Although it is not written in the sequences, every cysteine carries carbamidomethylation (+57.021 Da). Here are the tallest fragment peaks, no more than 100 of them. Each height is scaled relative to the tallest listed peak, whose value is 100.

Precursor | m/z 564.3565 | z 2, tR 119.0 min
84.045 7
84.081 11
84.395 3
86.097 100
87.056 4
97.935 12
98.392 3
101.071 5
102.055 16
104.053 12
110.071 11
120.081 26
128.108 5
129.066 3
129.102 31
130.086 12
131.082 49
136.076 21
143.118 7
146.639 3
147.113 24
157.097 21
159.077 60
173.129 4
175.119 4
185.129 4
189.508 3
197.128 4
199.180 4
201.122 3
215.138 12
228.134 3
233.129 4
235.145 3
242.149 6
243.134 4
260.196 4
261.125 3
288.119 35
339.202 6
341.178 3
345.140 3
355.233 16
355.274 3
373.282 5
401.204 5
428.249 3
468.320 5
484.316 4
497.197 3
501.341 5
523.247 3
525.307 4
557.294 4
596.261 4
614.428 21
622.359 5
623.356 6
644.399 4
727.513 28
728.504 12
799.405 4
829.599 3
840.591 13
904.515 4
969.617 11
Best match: SAEILLQLLK, probability 99%
Molecular formula: C52H94N12O15 | Monoisotopic mass: 1126.6962 Da | Intensity explained: 65% | Bonds covered: 8 of 9 | Protein: Large ribosomal subunit protein uL22 (NEMVEDRAFT_v1g162224, A7RSF0) | Position in protein: 89-98 | Observed mass: 1126.698 Da
Interpreted peaks: 147.11 = y1, 260.20 = y2, 373.28 = y3, 501.34 = y4, 614.43 = y5, 727.51 = y6, 840.59 = y7, 159.08 = b2, 288.12 = b3, 401.20 = b4, 129.10 = y1-H2O, 130.09 = y1-NH3, 355.27 = y3-H2O, 484.32 = y4-NH3, 131.08 = a2, 215.14 = internal EI-CO, 242.15 = internal LQ, 243.13 = internal EI, 355.23 = internal LLQ, 468.32 = internal ILLQ, 84.05 = E-H2O immonium, 84.08 = K-NH3 immonium, 86.10 = L/I immonium, 101.07 = Q immonium, 102.06 = E immonium

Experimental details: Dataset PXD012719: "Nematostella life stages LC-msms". Species of origin: Nematostella vectensis. Digestion protease: trypsin. MS2 spectra: HCD, acquired on Q Exactive.